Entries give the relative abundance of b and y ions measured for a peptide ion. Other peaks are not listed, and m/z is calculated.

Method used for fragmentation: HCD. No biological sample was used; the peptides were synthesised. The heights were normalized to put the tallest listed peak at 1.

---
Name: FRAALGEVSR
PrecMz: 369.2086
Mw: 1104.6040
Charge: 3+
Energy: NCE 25
mass_to_charge: [175.119, 181.113, 188.111, 223.629, 245.635, 262.151, 274.145, 280.171, 304.177, 308.682, 330.687, 361.219, 373.203, 375.214, 446.251, 479.775, 490.262, 547.283, 559.335, 616.357, 660.367, 745.399]
ab: [0.175, 0.068, 0.016, 0.048, 0.006, 0.658, 0.020, 0.014, 0.053, 0.012, 0.016, 1.000, 0.006, 0.096, 0.994, 0.018, 0.301, 0.960, 0.406, 0.434, 0.029, 0.285]
assignment: ["y1+", "y3++", "b3++", "b4++", "y4++", "y2+", "y5++", "b5++", "b2+", "b6++", "y6++", "y3+", "b7++", "b3+", "b4+", "y9++", "y4+", "y5+", "b5+", "b6+", "y6+", "b7+"]

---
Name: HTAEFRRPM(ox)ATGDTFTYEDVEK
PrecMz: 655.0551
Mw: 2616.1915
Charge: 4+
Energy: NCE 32
mass_to_charge: [147.113, 239.114, 276.155, 375.224, 391.682, 439.194, 442.206, 490.251, 496.233, 529.916, 578.939, 612.621, 619.293, 686.333, 727.009, 743.846, 782.357, 793.702, 794.370, 827.385, 867.904, 883.404, 918.428, 1030.473, 1121.995, 1131.520]
ab: [0.200, 0.084, 0.234, 0.187, 0.103, 0.087, 0.054, 0.355, 0.270, 0.159, 0.024, 0.061, 0.588, 0.033, 0.074, 1.000, 0.797, 0.023, 0.827, 0.067, 0.351, 0.700, 0.123, 0.061, 0.037, 0.021]
assignment: ["y1+", "b2+", "y2+", "y3+", "y6++", "b4+", "y7++", "y4+", "b13+++", "b14+++", "b15+++", "b16+++", "y5+", "b12++", "y18+++", "b13++", "y6+", "y20+++", "b14++", "y21+++", "b15++", "y7+", "b16++", "y8+", "b19++", "y9+"]

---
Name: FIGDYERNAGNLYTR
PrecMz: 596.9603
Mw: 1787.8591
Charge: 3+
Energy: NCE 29
mass_to_charge: [175.119, 261.160, 276.167, 318.181, 433.208, 439.230, 532.783, 552.314, 597.305, 666.357, 678.836, 723.378, 736.350, 764.861, 794.416, 821.403, 881.415, 908.458]
ab: [0.016, 0.046, 0.006, 0.004, 0.003, 0.013, 0.022, 0.007, 0.132, 0.007, 0.144, 0.016, 0.037, 1.000, 0.007, 0.093, 0.002, 0.008]
assignment: ["y1+", "b2+", "y2+", "b3+", "b4+", "y3+", "y9++", "y4+", "y10++", "y5+", "y11++", "y6+", "y12++", "y13++", "y7+", "y14++", "b7+", "y8+"]

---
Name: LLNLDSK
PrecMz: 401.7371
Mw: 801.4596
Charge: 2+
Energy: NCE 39
mass_to_charge: [147.113, 227.175, 234.145, 341.218, 349.172, 462.256, 576.299, 689.383]
ab: [0.373, 0.115, 1.000, 0.061, 0.490, 0.204, 0.343, 0.168]
assignment: ["y1+", "b2+", "y2+", "b3+", "y3+", "y4+", "y5+", "y6+"]